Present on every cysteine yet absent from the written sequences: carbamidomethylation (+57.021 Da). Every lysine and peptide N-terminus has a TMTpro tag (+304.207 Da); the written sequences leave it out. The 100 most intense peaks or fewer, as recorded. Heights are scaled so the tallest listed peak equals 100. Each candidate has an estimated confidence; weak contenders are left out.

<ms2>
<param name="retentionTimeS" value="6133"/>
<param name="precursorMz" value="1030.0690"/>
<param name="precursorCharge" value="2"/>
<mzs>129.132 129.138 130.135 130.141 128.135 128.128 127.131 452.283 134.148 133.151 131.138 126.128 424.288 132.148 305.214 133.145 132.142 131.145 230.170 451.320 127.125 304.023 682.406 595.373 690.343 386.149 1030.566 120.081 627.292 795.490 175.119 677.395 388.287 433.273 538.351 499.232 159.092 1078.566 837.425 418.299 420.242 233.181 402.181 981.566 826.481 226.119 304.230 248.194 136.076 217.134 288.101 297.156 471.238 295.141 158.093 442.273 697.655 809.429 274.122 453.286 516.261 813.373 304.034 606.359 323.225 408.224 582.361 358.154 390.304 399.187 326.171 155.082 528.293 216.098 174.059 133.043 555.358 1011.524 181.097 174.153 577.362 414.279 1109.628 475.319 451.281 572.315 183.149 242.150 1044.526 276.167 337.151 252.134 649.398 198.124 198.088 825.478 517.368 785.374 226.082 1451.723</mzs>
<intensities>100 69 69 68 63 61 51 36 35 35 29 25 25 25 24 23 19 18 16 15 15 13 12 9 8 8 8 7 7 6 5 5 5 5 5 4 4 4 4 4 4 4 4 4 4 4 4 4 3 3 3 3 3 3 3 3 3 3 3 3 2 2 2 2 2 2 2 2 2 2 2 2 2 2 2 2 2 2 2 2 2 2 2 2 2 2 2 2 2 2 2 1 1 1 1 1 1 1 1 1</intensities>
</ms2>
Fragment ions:
129.13: reporter
129.14: reporter
130.14: reporter
130.14: reporter
128.14: reporter
128.13: reporter
127.13: reporter
452.28: b1
134.15: reporter
133.15: reporter
131.14: reporter
126.13: reporter
424.29: a1
132.15: reporter
305.21: whole tag
133.15: reporter
132.14: reporter
131.15: reporter
451.32: y1
127.13: reporter
682.41: y4
595.37: y3
386.15: int. PGAC
120.08: imm F
627.29: int. PGACLQ
795.49: y5
677.40: b4
538.35: y2
499.23: int. PGACL
159.09: imm W
1078.57: b7
837.43: b5
402.18: int. CLQ
981.57: y6
226.12: int. PGA
809.43: a5
453.29: b1 isotope
606.36: b3
133.04: imm C(cam)
577.36: y3-H2O
1109.63: y7
649.40: a4
Potential peptides:
- FPGACLQWLSGSK 0.99
Elemental formula: C82[13C]14H149N19[15N]4O24S | Explained intensity: 84% | Backbone bonds with an ion: 11 of 12 | Neutral mass: 2058.123 Da | Order taken from the database: P2-G3

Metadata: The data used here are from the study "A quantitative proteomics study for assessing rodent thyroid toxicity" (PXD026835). Sample species: Rattus norvegicus. Recorded for this sample: strain: Wistar (RjHan:WI), male; material: liver; fraction: 1. Peptides were produced with trypsin as the protease. The measurements used Q Exactive HF as the mass spectrometer and HCD for fragmentation.